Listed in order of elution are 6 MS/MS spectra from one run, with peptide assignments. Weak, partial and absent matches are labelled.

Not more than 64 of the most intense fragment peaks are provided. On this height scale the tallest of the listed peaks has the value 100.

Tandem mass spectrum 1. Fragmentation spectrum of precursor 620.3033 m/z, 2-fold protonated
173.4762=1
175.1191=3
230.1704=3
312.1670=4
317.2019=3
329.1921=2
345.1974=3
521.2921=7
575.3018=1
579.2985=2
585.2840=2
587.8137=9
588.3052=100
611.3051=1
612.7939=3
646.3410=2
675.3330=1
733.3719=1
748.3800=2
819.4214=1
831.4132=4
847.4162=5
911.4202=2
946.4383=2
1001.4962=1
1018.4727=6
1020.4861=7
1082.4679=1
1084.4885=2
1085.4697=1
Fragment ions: 175.12 (y1), 230.17 (tag ion), 312.17 (y3-NH3), 317.20 (a1), 329.19 (y3), 345.20 (b1), 575.30 (b3-CH4SO), 588.31 (precursor-CH4SO(2+)), 611.31 (precursor-H2O(2+)), 646.34 (b4-CH4SO), 733.37 (b5-CH4SO), 748.38 (y7), 831.41 (y8-CH4SO), 847.42 (b6-CH4SO), 911.42 (b6), 1001.50 (b8-CH4SO)
Match: [TMT6plex]-N[Deamidated]M[Oxidation]FASNPGR 0.55

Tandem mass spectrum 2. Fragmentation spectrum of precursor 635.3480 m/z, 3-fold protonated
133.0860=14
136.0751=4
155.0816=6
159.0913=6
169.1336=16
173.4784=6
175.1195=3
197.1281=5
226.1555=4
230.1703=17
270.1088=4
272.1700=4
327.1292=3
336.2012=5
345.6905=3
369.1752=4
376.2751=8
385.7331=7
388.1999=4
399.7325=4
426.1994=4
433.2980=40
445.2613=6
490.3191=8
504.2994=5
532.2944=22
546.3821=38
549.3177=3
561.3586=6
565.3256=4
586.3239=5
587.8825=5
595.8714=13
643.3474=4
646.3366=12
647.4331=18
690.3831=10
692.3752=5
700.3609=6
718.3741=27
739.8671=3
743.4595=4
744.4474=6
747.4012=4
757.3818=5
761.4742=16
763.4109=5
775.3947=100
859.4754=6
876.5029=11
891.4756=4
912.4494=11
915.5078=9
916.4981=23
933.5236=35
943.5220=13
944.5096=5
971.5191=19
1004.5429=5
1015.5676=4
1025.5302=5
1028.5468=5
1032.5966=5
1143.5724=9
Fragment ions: none
Match: unidentified

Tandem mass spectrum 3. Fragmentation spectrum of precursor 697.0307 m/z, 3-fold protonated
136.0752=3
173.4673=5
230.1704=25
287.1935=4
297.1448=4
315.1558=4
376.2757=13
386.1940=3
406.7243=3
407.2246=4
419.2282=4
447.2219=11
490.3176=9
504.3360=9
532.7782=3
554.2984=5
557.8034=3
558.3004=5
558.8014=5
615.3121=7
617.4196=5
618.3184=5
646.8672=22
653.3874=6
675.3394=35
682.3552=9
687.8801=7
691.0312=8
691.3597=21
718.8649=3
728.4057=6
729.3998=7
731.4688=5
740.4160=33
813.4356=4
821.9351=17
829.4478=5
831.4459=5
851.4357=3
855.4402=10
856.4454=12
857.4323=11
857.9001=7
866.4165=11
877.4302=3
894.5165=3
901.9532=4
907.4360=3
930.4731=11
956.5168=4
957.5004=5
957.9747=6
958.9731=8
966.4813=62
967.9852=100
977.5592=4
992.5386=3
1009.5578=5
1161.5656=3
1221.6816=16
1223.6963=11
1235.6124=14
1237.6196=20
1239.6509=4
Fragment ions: 136.08 (immonium Y), 230.17 (tag ion), 287.19 (b1), 376.28 (y1), 419.23 (a2), 447.22 (b2), 490.32 (y2), 615.31 (b4), 653.39 (y3), 691.03 (precursor-H2O(3+)), 691.36 (precursor-NH3(3+)), 728.41 (b5), 740.42 (y4), 813.44 (y13-NH3(2+)), 821.94 (y13(2+)), 829.45 (b6), 877.43 (y5), 901.95 (y14(2+)), 1161.57 (y8)
Match: [TMT6plex]-GC[Carbamidomethyl]PALTVNAVDSYNK[TMT6plex] with a sodium ion in place of a proton (+21.982 Da); the site is not settled 0.90

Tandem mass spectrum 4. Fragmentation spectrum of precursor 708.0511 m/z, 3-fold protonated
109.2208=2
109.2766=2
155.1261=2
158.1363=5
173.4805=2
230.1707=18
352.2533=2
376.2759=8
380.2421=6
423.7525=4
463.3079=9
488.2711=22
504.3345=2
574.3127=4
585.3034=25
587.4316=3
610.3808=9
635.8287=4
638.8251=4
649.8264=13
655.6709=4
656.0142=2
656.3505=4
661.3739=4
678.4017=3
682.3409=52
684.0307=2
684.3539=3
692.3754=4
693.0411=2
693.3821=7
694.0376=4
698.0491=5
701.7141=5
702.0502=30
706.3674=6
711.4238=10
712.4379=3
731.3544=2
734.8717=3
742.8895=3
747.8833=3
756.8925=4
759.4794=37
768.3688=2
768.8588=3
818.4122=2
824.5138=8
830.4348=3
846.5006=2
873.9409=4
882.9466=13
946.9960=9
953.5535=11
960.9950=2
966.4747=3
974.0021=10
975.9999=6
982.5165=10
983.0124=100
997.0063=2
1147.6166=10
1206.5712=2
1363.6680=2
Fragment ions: 230.17 (tag ion), 376.28 (y1), 380.24 (b3(2+)), 423.75 (b4(2+)), 463.31 (y2), 585.30 (b6(2+)), 587.43 (b1), 610.38 (y3), 638.83 (y8(2+)), 649.83 (b7(2+)), 682.34 (y9(2+)), 702.05 (precursor-H2O(3+)), 706.37 (b8(2+)), 711.42 (y4), 747.88 (b9-H2O(2+)), 756.89 (b9(2+)), 759.48 (b3), 768.37 (y11(2+)), 824.51 (y5), 830.43 (b10(2+)), 846.50 (b4), 873.94 (b11(2+)), 953.55 (y6), 1363.67 (y9)
Match: [TMT6plex]-K[TMT6plex]GDSWDELTFSK[TMT6plex] + a sodium ion in place of a proton (+21.982 Da) (site open) 0.90
Protein's organism: Chlamydomonas reinhardtii

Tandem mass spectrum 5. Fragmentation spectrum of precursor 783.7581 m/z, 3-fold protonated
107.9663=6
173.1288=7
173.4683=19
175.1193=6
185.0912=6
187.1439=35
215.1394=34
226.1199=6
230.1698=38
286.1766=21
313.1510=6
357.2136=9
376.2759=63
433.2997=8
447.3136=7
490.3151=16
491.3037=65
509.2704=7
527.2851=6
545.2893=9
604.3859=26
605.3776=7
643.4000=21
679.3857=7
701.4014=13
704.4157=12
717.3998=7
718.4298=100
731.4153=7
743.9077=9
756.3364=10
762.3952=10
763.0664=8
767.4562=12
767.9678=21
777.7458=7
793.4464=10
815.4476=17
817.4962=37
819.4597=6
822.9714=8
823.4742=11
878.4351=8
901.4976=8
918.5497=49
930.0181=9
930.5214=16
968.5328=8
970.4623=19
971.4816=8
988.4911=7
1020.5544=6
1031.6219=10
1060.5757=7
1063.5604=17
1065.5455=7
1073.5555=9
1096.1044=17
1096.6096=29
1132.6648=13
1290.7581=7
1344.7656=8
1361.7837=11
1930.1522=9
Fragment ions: 185.09 (int. SP), 187.14 (a2), 215.14 (b2), 230.17 (tag ion), 286.18 (b3), 357.21 (b4), 376.28 (y1), 491.30 (y2), 527.29 (b6-H2O), 545.29 (b6), 604.39 (y3), 701.40 (y4-NH3), 718.43 (y4), 777.75 (precursor-H2O(3+)), 817.50 (y5), 918.55 (y6), 970.46 (b10-H2O), 1031.62 (y7), 1132.66 (y8), 1290.76 (y10), 1344.77 (y11-NH3), 1361.78 (y11)
Match: TLAATSPC[Carbamidomethyl]SVAGTTLTVNLDK[TMT6plex] 0.99
Modifications: carbamidomethylation on C8 and a TMT 6/10/11-plex tag on K21 | Molecular formula: C97[13C]4H174N25[15N]O35S | Theoretical neutral mass: 2348.2460 Da | Matched intensity: 57% | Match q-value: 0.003

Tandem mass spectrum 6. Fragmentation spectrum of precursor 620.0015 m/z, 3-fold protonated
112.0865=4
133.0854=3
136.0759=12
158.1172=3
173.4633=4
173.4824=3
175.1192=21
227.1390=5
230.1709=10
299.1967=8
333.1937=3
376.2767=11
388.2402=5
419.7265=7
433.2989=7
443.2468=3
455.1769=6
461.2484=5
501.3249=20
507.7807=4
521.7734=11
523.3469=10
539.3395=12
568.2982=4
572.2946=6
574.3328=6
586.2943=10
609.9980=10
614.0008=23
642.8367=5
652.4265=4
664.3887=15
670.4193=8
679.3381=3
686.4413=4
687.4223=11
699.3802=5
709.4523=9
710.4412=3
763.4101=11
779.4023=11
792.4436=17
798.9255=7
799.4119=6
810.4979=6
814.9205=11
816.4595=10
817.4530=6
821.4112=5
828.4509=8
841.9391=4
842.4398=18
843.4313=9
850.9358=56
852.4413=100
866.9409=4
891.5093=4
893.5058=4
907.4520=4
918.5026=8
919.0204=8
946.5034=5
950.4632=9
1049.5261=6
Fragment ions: 112.09 (immonium R-NH3), 136.08 (immonium Y), 175.12 (y1), 230.17 (tag ion), 333.19 (y3), 388.24 (b2), 461.25 (y4), 501.32 (b3), 574.33 (y5), 614.00 (precursor-H2O(3+)), 664.39 (b4), 679.34 (y11(2+)), 687.42 (y6), 779.40 (y13(2+)), 792.44 (b5), 816.46 (y7), 891.51 (b6), 950.46 (y8-NH3), 1049.53 (y9-NH3)
Match: [TMT6plex]-ASIYQVEELIQASR and a sodium ion in place of a proton (+21.982 Da), position not fixed by the fragments 0.90
Protein's organism: Chlamydomonas reinhardtii

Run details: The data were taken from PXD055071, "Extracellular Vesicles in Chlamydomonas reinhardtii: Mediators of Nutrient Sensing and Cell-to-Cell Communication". The sample derives from Chlamydomonas reinhardtii. Experimental condition: material: extracellular vesicles from culture medium. Cleaved with trypsin. Mass spectrometer: Orbitrap Fusion. Fragmentation method: HCD.